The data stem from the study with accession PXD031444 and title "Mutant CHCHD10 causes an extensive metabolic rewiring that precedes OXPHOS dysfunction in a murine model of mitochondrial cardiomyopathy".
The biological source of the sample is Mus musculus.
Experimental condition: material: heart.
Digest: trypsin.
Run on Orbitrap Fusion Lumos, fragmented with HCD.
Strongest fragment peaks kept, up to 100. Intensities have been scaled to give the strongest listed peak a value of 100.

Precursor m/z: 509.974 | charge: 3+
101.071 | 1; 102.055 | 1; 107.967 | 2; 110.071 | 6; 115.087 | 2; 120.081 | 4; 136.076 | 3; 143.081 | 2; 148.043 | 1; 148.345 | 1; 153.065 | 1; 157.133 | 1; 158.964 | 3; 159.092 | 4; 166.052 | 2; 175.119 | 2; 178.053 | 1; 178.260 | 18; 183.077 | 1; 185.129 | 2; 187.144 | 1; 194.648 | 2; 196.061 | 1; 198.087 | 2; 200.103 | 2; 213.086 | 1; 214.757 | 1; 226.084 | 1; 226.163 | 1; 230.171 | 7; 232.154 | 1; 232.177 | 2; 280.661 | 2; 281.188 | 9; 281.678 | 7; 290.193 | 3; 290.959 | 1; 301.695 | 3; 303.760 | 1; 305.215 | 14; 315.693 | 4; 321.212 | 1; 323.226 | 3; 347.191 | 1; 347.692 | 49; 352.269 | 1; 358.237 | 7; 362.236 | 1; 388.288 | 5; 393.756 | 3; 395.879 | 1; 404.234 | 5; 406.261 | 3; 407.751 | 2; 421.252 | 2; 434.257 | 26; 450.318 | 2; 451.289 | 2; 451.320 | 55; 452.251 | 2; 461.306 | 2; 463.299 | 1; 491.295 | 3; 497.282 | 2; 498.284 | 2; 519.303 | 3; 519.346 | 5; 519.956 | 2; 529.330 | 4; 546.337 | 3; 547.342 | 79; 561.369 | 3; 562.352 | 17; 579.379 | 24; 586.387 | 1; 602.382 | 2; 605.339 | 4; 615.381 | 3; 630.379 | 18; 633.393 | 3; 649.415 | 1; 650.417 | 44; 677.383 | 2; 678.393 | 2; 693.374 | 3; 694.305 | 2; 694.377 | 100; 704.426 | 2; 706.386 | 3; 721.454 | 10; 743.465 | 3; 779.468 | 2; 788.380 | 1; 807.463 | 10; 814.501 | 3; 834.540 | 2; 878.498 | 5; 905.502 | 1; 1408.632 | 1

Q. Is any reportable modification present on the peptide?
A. Yes: a TMTpro tag on the N-terminus, oxidation on M3 and a TMTpro tag on K8.

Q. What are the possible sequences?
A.
1. [+304.2071]-EIM[+15.9949]IAAQK[+304.2071], almost certain

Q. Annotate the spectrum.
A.
mz,ion
101.071,immonium Q
102.055,immonium E
115.087,internal AA-CO
143.081,internal AA
157.133,internal IA-CO
185.129,internal IA
200.103,internal AQ
226.163,y1++
281.678,y2-NH3++
290.193,y2++
305.215,whole tag
406.261,a1+
434.257,b1+
451.320,y1+
491.295,y6++
519.346,a2+
529.330,b2-H2O+
547.342,b2+
561.369,y2-H2O+
562.352,y2-NH3+
579.379,y2+
630.379,b3-CH4SO+
633.393,y3-NH3+
650.417,y3+
694.377,b3+
704.426,y4-NH3+
721.454,y4+
743.465,b4-CH4SO+
779.468,a4+
807.463,b4+
814.501,b5-CH4SO+
834.540,y5+
878.498,b5+